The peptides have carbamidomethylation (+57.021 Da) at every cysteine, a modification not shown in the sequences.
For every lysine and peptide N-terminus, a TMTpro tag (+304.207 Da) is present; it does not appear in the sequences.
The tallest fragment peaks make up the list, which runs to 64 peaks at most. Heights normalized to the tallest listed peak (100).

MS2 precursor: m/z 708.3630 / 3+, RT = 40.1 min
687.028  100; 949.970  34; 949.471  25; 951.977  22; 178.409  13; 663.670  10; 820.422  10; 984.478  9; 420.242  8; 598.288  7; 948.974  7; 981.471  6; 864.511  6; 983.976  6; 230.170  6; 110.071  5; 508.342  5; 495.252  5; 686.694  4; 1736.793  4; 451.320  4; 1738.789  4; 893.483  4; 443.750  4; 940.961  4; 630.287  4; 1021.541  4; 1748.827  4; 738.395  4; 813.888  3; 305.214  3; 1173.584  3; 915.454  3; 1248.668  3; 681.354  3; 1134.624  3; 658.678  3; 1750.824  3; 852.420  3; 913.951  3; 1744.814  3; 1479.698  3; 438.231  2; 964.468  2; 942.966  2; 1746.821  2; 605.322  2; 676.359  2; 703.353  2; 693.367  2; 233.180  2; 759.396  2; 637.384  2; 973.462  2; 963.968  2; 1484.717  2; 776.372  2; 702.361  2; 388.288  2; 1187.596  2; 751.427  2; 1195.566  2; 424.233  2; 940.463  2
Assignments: y1 451.32, y2 508.34, y3 637.38, y4 751.43, y5 864.51, y7 1187.60, y12^2 852.42, b1 420.24, b3 605.32, b4 676.36, y12-64^2 820.42, b5-64 759.40, b8-64 1195.57, p-64^3 687.03, p-18^3 702.36, cleaved tag 305.21
Matches:
- DGQAM(ox)LWDLNEGK + a sodium ion in place of a proton (+21.982 Da) (site open)	tentative, 40%
- anything else	tentative, 60%

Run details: The sample material stems from Homo sapiens. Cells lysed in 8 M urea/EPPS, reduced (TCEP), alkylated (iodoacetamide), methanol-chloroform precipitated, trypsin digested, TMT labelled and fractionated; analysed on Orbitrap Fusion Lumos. Peptides were produced with trypsin as the protease. Spectra from Orbitrap Fusion Lumos, fragmentation method HCD.